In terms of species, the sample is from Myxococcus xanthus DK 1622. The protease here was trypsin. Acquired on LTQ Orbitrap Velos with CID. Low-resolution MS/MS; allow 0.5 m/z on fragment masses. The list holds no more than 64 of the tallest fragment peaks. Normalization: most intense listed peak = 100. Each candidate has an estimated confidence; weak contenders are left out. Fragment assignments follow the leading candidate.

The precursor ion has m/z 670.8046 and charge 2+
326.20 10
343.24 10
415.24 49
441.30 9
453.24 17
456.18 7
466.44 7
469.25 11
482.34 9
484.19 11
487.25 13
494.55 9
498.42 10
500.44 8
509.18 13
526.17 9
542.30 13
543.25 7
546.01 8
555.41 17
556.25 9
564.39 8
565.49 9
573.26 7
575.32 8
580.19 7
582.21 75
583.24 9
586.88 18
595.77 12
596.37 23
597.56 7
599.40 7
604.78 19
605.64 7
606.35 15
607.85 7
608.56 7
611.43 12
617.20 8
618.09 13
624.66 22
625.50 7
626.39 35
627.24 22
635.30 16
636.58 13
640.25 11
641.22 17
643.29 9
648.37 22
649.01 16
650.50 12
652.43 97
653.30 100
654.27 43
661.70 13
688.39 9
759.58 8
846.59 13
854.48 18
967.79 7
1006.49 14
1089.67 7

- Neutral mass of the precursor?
  1339.595 Da, which is the difference m/z − 1.00728 multiplied by 2.

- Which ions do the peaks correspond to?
  582.21 → y5
653.30 → y6 +A
854.48 → y8 +SN
487.25 → b4
688.39 → b6 +SN
759.58 → b7 +A
846.59 → b8 +S
1006.49 → b9 +C[Carbamidomethyl]
635.30 → y6-H2O
469.25 → b4-H2O
1089.67 → b10-H2O
661.70 → precursor-H2O(2+)
583.24 → y5+i
654.27 → y6+i

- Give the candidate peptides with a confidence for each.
  HHVISNASC[Carbamidomethyl]TTN [almost certain]

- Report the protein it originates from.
  Glyceraldehyde-3-phosphate dehydrogenase (gapA, Q1D8J1), residues 145 to 156.

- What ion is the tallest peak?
  That's y6 at m/z 653.30, in other words the last 6 residues (ASCTTN), charge 1+.

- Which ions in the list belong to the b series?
  b4, b6, b7, b8 and b9.

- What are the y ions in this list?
  y5, y6 and y8.